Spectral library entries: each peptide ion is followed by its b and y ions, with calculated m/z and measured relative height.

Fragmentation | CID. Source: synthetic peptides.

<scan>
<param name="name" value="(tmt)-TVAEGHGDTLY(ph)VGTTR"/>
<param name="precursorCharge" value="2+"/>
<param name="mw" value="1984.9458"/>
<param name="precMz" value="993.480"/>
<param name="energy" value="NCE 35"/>
<mz_values>276.167 331.218 377.214 430.286 434.236 498.751 501.323 533.304 549.275 553.250 605.817 630.366 650.290 678.801 687.387 727.332 743.322 776.334 805.377 824.446 828.375 881.468 889.418 906.424 996.495 1097.542 1105.493 1162.514 1210.627 1299.573 1356.594 1453.656 1485.637 1552.725 1556.674 1609.746 1655.742 1811.841</mz_values>
<intensity_values>1.00 32.01 22.00 49.00 30.00 8.00 64.99 49.00 10.00 8.00 5.00 99.02 13.00 14.00 54.98 14.00 1.00 68.02 6.00 75.00 21.00 50.00 37.99 25.00 23.00 8.00 38.99 60.99 38.99 29.00 100.00 35.01 7.00 30.00 34.01 18.99 15.00 20.00</intensity_values>
<annotation>"y2" "b1" "y3" "b2" "y4" "b8++" "b3" "y5" "b9++" "y9++" "b10++" "b4" "y11++" "y12++" "b5" "b11++" "y13++" "y6" "b13++" "b6" "y15++" "b7" "y7" "b15++" "b8" "b9" "y9" "y10" "b10" "y11" "y12" "b11" "y13" "b12" "y14" "b13" "y15" "b15"</annotation>
</scan>

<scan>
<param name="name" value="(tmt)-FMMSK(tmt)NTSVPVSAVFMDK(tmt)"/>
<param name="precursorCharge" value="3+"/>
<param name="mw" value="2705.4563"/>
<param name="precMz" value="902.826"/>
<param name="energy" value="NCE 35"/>
<mz_values>376.276 377.239 491.303 508.279 542.308 599.330 611.839 622.343 639.320 649.854 661.373 693.370 726.352 742.904 769.412 791.430 840.965 868.480 884.481 919.999 939.517 969.533 991.063 1026.549 1034.579 1043.068 1083.609 1100.099 1108.588 1125.618 1165.620 1197.652 1222.670 1321.739 1385.732 1408.771 1484.801</mz_values>
<intensity_values>22.00 6.00 7.00 3.00 3.00 6.00 4.00 13.00 3.00 7.00 1.00 66.02 1.00 100.00 30.00 5.00 22.00 13.00 7.00 12.00 6.00 21.00 2.00 13.00 4.00 9.00 1.00 1.00 3.00 3.00 8.00 2.00 49.00 3.00 3.00 3.00 10.00</intensity_values>
<annotation>"y1" "b1" "y2" "b2" "b5++" "b6++" "y9++" "y3" "b3" "b7++" "y10++" "b8++" "b4" "b9++" "y4" "b10++" "b11++" "y5" "b12++" "b13++" "y6" "b14++" "y14++" "y7" "y15++" "b15++" "b5" "y16++" "b16++" "y8" "y17++" "b6" "y9" "y10" "b8" "y11" "b9"</annotation>
</scan>

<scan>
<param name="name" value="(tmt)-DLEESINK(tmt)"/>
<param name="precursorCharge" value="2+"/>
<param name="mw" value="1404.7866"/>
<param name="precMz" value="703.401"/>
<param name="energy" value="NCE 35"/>
<mz_values>345.197 345.721 376.276 458.281 474.764 490.319 587.324 603.403 690.435 716.366 803.398 819.477 916.482 948.520 1030.525 1061.604</mz_values>
<intensity_values>74.02 5.00 37.01 35.01 2.00 66.02 99.02 33.01 100.00 64.99 50.00 83.98 36.01 50.98 42.99 62.01</intensity_values>
<annotation>"b1" "y4++" "y1" "b2" "y6++" "y2" "b3" "y3" "y4" "b4" "b5" "y5" "b6" "y6" "b7" "y7"</annotation>
</scan>

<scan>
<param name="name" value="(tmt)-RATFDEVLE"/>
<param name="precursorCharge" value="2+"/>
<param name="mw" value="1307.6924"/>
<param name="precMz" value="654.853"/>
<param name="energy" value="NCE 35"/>
<mz_values>261.145 353.216 386.271 410.729 457.308 475.251 489.255 524.785 558.356 581.327 604.282 705.424 820.451 949.494 1048.562 1161.646</mz_values>
<intensity_values>10.00 2.00 2.00 89.01 2.00 64.99 2.00 98.00 3.00 100.00 5.00 2.00 12.00 12.00 31.01 5.00</intensity_values>
<annotation>"y2" "b4++" "b1" "b5++" "b2" "b6++" "y4" "b7++" "b3" "b8++" "y5" "b4" "b5" "b6" "b7" "b8"</annotation>
</scan>

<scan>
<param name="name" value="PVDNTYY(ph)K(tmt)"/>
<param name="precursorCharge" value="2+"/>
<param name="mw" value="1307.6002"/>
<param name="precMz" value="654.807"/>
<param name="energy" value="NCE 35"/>
<mz_values>197.128 312.155 376.276 426.198 442.212 499.233 527.246 556.747 606.281 619.305 690.309 782.369 883.416 933.339 997.459 1112.486</mz_values>
<intensity_values>2.00 17.00 22.00 17.00 6.00 2.00 11.00 7.00 100.00 50.98 8.00 50.00 27.00 6.00 17.00 20.00</intensity_values>
<annotation>"b2" "b3" "y1" "b4" "y4++" "y5++" "b5" "y6++" "y7++" "y2" "b6" "y3" "y4" "b7" "y5" "y6"</annotation>
</scan>

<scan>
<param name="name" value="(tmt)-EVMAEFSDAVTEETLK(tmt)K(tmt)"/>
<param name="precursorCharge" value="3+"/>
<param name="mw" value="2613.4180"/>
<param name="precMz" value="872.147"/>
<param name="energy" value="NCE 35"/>
<mz_values>359.213 367.270 376.276 423.812 458.281 474.336 538.858 589.322 603.379 653.903 660.359 703.437 733.534 738.956 789.401 796.469 839.985 846.618 913.519 936.470 947.665 978.041 1013.559 1023.502 1076.708 1079.079 1120.082 1128.614 1138.529 1205.751 1209.566 1306.798 1308.634 1405.867 1409.682 1476.904 1538.725 1667.767 1678.963 1768.815 1826.031 1881.899</mz_values>
<intensity_values>25.88 3.53 64.70 10.59 24.71 23.54 18.82 32.93 20.00 42.36 28.25 18.82 41.19 61.18 74.12 18.82 100.00 31.76 39.99 23.54 27.05 17.65 49.41 10.59 23.54 21.18 35.30 48.24 54.10 16.47 22.35 24.71 21.18 4.71 4.71 3.53 4.71 5.88 2.35 3.53 2.35 1.18</intensity_values>
<annotation>"b1" "y2++" "y1" "y3++" "b2" "y4++" "y5++" "b3" "y6++" "y7++" "b4" "y8++" "y2" "y9++" "b5" "y10++" "y11++" "y3" "y12++" "b6" "y4" "y13++" "y14++" "b7" "y5" "y15++" "b16++" "y16++" "b8" "y6" "b9" "y7" "b10" "y8" "b11" "y9" "b12" "b13" "y11" "b14" "y12" "b15"</annotation>
</scan>

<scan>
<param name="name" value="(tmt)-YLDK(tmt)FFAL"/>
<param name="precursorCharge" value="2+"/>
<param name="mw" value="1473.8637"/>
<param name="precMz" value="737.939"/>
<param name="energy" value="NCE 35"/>
<mz_values>393.234 489.805 497.276 506.318 541.826 563.339 621.345 636.873 672.392 854.534 969.561 978.602 1082.645 1125.671</mz_values>
<intensity_values>10.00 17.00 1.00 11.00 2.00 37.01 83.98 98.00 100.00 54.00 12.00 1.00 13.00 2.00</intensity_values>
<annotation>"b1" "b4++" "y4" "b2" "y7++" "b5++" "b3" "b6++" "b7++" "y5" "y6" "b4" "y7" "b5"</annotation>
</scan>

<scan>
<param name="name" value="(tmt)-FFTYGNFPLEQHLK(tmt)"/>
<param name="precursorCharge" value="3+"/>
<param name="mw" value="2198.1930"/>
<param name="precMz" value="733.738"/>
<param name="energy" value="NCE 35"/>
<mz_values>313.713 376.276 377.239 442.264 489.360 498.806 524.307 547.332 620.866 625.355 626.419 677.888 706.398 754.477 788.418 838.454 845.440 855.927 883.520 912.470 959.482 996.604 1093.657 1106.551 1240.725 1316.688 1445.730 1573.789 1574.853</mz_values>
<intensity_values>20.00 79.00 21.00 6.00 100.00 5.00 8.00 75.00 13.00 21.00 85.99 4.00 7.00 24.00 22.00 7.00 10.00 35.01 22.00 45.00 56.01 13.00 35.01 98.00 2.00 11.00 17.00 17.00 13.00</intensity_values>
<annotation>"y3++" "y1" "b1" "y5++" "y2" "y6++" "b2" "y7++" "y8++" "b3" "y3" "y9++" "y10++" "y4" "b4" "y12++" "b5" "b12++" "y5" "b13++" "b6" "y6" "y7" "b7" "y8" "b9" "b10" "b11" "y11"</annotation>
</scan>

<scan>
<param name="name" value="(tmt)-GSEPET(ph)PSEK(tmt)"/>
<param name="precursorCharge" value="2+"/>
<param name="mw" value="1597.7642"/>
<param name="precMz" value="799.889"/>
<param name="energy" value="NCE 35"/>
<mz_values>287.192 374.224 376.276 503.266 505.318 592.350 600.319 613.281 689.403 729.362 870.417 910.376 999.460 1096.512 1223.503</mz_values>
<intensity_values>1.00 3.00 11.00 28.00 4.00 2.00 3.00 1.00 100.00 12.00 2.00 1.00 4.00 12.00 4.00</intensity_values>
<annotation>"b1" "b2" "y1" "b3" "y2" "y3" "b4" "y8++" "y4" "b5" "y5" "b6" "y6" "y7" "b9"</annotation>
</scan>

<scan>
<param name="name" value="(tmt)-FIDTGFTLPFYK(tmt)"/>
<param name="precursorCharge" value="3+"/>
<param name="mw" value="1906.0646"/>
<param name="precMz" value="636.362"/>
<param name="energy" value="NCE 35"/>
<mz_values>343.707 376.276 377.239 392.234 448.776 499.300 539.339 572.834 601.345 686.407 709.382 765.924 783.460 896.544 910.487 997.592 1011.535 1124.619</mz_values>
<intensity_values>2.00 20.00 2.00 81.98 8.00 3.00 21.00 6.00 2.00 6.00 2.00 1.00 100.00 2.00 5.00 4.00 8.00 27.00</intensity_values>
<annotation>"y3++" "y1" "b1" "y4++" "y5++" "y6++" "y2" "y7++" "y8++" "y3" "y10++" "y11++" "y4" "y5" "b6" "y6" "b7" "b8"</annotation>
</scan>

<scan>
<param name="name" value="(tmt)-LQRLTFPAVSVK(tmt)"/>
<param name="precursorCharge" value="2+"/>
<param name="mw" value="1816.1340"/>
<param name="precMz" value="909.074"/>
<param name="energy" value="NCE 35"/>
<mz_values>343.254 376.276 471.313 475.344 488.805 494.811 543.337 562.376 578.856 627.414 628.390 661.445 671.906 673.922 721.440 732.482 737.951 740.498 829.534 841.546 976.603 988.614 1077.651 1085.667 1156.704 1190.735 1255.772 1342.804 1346.836 1441.873 1474.894</mz_values>
<intensity_values>7.00 62.01 7.00 18.99 3.00 1.00 3.00 66.99 7.00 16.00 13.00 17.00 20.00 6.00 6.00 6.00 6.00 6.00 100.00 11.00 20.00 41.99 14.00 2.00 14.00 23.00 50.00 18.01 4.00 50.98 5.00</intensity_values>
<annotation>"b1" "y1" "b2" "y2" "y7++" "b6++" "b7++" "y3" "b8++" "b3" "b9++" "y4" "b10++" "y10++" "b11++" "y5" "y11++" "b4" "y6" "b5" "y7" "b6" "y8" "b7" "b8" "y9" "b9" "b10" "y10" "b11" "y11"</annotation>
</scan>

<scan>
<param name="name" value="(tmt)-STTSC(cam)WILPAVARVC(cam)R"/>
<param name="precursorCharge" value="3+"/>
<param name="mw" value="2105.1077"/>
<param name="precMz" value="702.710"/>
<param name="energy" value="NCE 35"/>
<mz_values>295.663 317.202 331.182 335.150 380.716 416.235 418.250 434.218 464.761 519.298 521.303 577.845 590.319 606.330 661.356 670.885 750.900 760.425 766.360 794.416 831.462 836.956 844.940 886.490 895.464 928.515 952.440 966.505 1041.599 1065.524 1154.683 1178.608 1275.661</mz_values>
<intensity_values>3.30 8.79 2.20 4.39 1.10 7.69 7.69 13.18 49.44 12.08 26.37 13.18 6.59 23.07 6.59 43.95 9.89 4.39 83.50 20.87 14.28 12.08 12.08 24.17 39.55 68.12 100.00 64.84 12.08 45.04 2.20 27.47 1.10</intensity_values>
<annotation>"y4++" "b1" "y5++" "y2" "y6++" "y7++" "b2" "y3" "y8++" "b3" "y9++" "y10++" "y4" "b4" "y5" "y11++" "y12++" "y6" "b5" "y13++" "y7" "b13++" "y14++" "b14++" "y15++" "y8" "b6" "b15++" "y9" "b7" "y10" "b8" "b9"</annotation>
</scan>

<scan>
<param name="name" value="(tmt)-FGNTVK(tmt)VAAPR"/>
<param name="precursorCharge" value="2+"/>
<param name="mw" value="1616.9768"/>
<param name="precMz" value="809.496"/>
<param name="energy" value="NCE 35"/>
<mz_values>272.172 343.209 377.239 414.246 434.260 435.790 485.324 513.314 535.848 548.303 553.342 592.869 602.876 621.380 638.395 649.351 673.913 722.440 748.419 870.572 969.641 1070.688 1105.677 1184.731 1204.745 1241.753 1275.782 1346.820 1443.872</mz_values>
<intensity_values>7.00 9.00 16.00 11.00 5.00 3.00 2.00 10.00 4.00 15.00 12.00 2.00 10.00 18.01 45.00 12.00 100.00 18.01 12.00 17.00 17.00 16.00 15.00 6.00 16.00 39.99 18.01 33.01 11.00</intensity_values>
<annotation>"y2" "y3" "b1" "y4" "b2" "y6++" "y7++" "y5" "y8++" "b3" "b6++" "y9++" "b7++" "y10++" "b8++" "b4" "b9++" "b10++" "b5" "y6" "y7" "y8" "b6" "y9" "b7" "y10" "b8" "b9" "b10"</annotation>
</scan>